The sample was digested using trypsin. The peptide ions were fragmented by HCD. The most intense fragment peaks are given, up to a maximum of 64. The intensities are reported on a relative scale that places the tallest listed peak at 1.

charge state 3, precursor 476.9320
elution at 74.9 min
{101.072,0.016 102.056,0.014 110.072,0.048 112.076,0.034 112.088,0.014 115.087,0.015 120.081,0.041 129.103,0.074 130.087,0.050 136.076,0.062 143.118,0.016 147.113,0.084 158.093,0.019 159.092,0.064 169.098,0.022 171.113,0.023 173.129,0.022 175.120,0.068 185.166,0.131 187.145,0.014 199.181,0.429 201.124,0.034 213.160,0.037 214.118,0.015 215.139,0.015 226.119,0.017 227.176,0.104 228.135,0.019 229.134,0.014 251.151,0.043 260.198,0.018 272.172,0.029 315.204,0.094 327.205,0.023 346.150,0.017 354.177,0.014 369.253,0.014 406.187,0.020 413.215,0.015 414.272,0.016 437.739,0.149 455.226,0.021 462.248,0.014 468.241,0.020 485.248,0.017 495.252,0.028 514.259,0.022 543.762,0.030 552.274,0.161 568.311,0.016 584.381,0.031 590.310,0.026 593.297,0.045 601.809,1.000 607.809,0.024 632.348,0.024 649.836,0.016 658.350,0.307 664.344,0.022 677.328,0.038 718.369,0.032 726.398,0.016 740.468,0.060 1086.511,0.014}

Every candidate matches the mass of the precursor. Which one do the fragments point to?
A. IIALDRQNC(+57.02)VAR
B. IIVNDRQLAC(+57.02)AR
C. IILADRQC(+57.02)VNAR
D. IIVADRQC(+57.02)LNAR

Option B. Count of matched b and y ions: 4 for A, 10 for B, 4 for C and 5 for D.

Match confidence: 99%
Fragment assignments: 101.072 = immonium Q, 112.088 = immonium R-NH3, 158.093 = y1-NH3, 175.120 = y1, 185.166 = internal IV-CO, 199.181 = a2, 213.160 = internal IV, 214.118 = internal VN, 227.176 = b2, 327.205 = internal IVN, 406.187 = y3, 437.739 = y7++, 485.248 = internal VNDR, 495.252 = y8++, 543.762 = y9-NH3++, 552.274 = y9++, 590.310 = y5, 593.297 = y10-NH3++, 601.809 = y10++, 649.836 = y11-NH3++, 658.350 = y11++, 718.369 = y6, 1086.511 = y9-NH3